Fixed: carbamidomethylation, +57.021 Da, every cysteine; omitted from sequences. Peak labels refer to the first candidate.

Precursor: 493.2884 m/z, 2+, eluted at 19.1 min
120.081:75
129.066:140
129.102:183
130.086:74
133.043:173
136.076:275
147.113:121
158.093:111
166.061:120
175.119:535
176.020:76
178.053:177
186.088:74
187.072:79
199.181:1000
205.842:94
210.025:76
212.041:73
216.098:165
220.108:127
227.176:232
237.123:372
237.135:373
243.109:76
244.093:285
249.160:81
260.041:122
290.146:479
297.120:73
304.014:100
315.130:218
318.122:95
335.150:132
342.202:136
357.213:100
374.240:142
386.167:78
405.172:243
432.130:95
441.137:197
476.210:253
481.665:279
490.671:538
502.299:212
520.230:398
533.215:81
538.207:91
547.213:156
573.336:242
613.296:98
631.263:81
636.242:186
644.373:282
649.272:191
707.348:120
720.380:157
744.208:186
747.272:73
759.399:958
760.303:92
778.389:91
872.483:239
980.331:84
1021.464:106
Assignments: y1 +K 147.11 | y3 +NL 374.24 | y5 +GA 502.30 | y6 +A 573.34 | y7 +A 644.37 | y8 +D 759.40 | y9 +L 872.48 | b2 +IL 227.18 | b3 +D 342.20 | y1-H2O 129.10 | y1-NH3 130.09 | y3-NH3 357.21 | a2 199.18 | int GAN 243.11 | int DAAG 315.13
Putative peptide: ILDAAGANLK (0.99)
Modified residues: none
Formula: C43H76N12O14
Theoretical neutral mass: 984.5604 Da
Precursor error: +1.9 ppm
Backbone bonds with an ion: 7 of 9
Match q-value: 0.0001
Source protein: Glyoxylate reductase/hydroxypyruvate reductase (GRHPR, Q9UBQ7)

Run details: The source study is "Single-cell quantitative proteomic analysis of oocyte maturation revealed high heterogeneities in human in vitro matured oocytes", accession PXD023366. Organism: Homo sapiens. Conditions of this sample: material: oocyte (single cell); time: germinal vesicle stage; treatment: none (immature). The sample was digested using trypsin. Spectra were recorded on Q Exactive HF using HCD fragmentation.